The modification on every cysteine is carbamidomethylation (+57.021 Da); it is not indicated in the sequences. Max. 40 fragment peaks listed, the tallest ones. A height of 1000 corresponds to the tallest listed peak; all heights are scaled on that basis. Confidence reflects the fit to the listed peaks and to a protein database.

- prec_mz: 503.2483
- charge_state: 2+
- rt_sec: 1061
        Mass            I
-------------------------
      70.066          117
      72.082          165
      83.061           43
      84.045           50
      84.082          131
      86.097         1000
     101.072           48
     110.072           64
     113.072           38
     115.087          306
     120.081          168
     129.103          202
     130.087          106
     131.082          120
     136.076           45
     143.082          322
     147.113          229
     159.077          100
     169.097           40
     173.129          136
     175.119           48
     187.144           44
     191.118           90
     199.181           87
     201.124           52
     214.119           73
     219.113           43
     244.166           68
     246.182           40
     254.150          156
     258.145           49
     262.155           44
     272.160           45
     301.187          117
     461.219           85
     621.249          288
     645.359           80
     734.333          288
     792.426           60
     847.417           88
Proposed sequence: ASLLCCGPK
ID confidence: confident
Chemical formula: C41H72N12O13S2
Theoretical neutral mass: 1004.4783 Da
Error: +3.7 ppm
Matched intensity: 63%
Protein's organism: Mus musculus
Measured neutral mass: 1004.482 Da
Peaks accounted for:
- 70.066: Imm-P
- 84.082: Imm-K-NH3
- 86.097: Imm-L/I
- 129.103: y1-H2O
- 130.087: y1-NH3
- 131.082: a2
- 147.113: y1
- 159.077: b2
- 173.129: int(SL-CO)
- 201.124: int(SL)
- 244.166: y2
- 254.150: b3-H2O
- 272.160: b3
- 301.187: y3
- 461.219: y4
- 621.249: y5
- 734.333: y6
- 847.417: y7

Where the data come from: The sample originates from Mus musculus. The study asks how glucose availability shapes the cargo of extracellular vesicles released by gastric cancer cells. GAN-KP mouse gastric cancer cells were cultured in normal glucose, high glucose or long-term high glucose (a model of chronic diabetes), and EVs from the conditioned media were profiled by proteomics and transcriptomics. Recorded for this sample: strain: GAN-KP gastric cancer cells; material: extracellular vesicles from conditioned medium. For digestion, trypsin was used. The peptides were measured on Q Exactive.